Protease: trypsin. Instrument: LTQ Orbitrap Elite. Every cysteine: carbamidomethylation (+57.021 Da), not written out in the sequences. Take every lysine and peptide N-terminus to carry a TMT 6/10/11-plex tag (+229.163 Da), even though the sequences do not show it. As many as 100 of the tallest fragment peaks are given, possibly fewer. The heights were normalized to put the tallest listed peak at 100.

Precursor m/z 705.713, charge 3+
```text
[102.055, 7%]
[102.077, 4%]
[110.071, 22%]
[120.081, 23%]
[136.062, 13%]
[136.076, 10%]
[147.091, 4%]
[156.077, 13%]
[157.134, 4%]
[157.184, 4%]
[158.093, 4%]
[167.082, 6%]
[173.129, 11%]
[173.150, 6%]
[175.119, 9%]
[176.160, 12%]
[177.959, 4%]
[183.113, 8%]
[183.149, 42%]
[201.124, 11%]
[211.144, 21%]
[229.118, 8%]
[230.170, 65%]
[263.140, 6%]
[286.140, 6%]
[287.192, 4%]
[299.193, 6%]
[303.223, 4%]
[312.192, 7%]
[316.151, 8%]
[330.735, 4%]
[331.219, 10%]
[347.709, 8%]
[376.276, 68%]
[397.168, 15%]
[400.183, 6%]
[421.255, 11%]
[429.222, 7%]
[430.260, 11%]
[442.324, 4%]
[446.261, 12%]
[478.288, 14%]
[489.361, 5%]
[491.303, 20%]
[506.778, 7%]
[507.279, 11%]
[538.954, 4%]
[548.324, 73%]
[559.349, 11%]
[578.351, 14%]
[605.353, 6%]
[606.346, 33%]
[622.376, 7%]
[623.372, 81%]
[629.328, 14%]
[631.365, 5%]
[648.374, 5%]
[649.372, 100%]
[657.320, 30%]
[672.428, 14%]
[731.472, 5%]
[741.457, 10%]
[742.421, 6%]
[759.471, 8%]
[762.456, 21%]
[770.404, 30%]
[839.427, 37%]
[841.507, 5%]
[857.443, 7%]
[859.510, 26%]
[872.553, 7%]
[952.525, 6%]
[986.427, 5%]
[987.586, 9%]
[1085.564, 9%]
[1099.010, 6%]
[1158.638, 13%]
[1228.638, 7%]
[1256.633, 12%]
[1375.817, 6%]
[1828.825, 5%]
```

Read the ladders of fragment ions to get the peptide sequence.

Given a precursor m/z of 705.713 and a charge of 3+, the neutral mass equals 2114.117 Da.

We read the y series from the C-terminus, starting from water plus a proton (19.018):
y1 376.276: +357.258 = K(+229.16)
y2 491.303: +115.027 = D
y3 548.324: +57.021 = G
y4 649.372: +101.048 = T
y5 762.456: +113.084 = L/I
y6 859.510: +97.054 = P
The whole peptide (MH+) lies 1255.61 above the last y ion, matching an unassigned stretch

b-ion ladder, read starting at the N-terminus, from a single proton (1.007):
b1 397.168: +396.161 = S(+79.97) with the terminal +229.16
b3 657.320: +260.152 = maybe F + L/I; order not shown
b4 770.404: +113.084 = L/I
b5 857.443: +87.039 = S

Given the precursor mass, the b ion at 857.443 and the y ion at 859.510 break bonds that are 399.18 apart: an unassigned stretch

These steps get as far as S(+79.97)<260.152>LS<399.18>PLTGDK, leaving the gaps open. L = Leu or Ile.

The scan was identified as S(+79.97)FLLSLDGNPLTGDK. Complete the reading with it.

260.152 Da is FL, whose residues add up to 260.152.
399.18 Da is LDGN, whose residues add up to 399.175.
Its calculated mass is 2114.107 Da, and the precursor gives 2114.117.

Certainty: high
Fragment annotation:
- 376.276: y1+
- 491.303: y2+
- 548.324: y3+
- 649.372: y4+
- 762.456: y5+
- 859.510: y6+
- 430.260: y6++
- 397.168: b1+
- 657.320: b3+
- 770.404: b4+
- 857.443: b5+
- 631.365: y4-H2O+
- 841.507: y6-H2O+
- 421.255: y6-H2O++
- 507.279: y8-NH3++
- 446.261: b2-H3PO4+
- 559.349: b3-H3PO4+
- 672.428: b4-H3PO4+
- 839.427: b5-H2O+
- 872.553: b6-H3PO4+
- 1158.638: b9-H3PO4+
- 629.328: a3+
- 173.129: int LS-CO
- 183.113: int LS-H2O
- 183.149: int PL-CO
- 201.124: int LS
- 211.144: int PL
- 229.118: int LD
- 286.140: int LDG
- 312.192: int PLT
- 316.151: int SLD
- 400.183: int LDGN
- 120.081: imm F
- 230.170: whole tag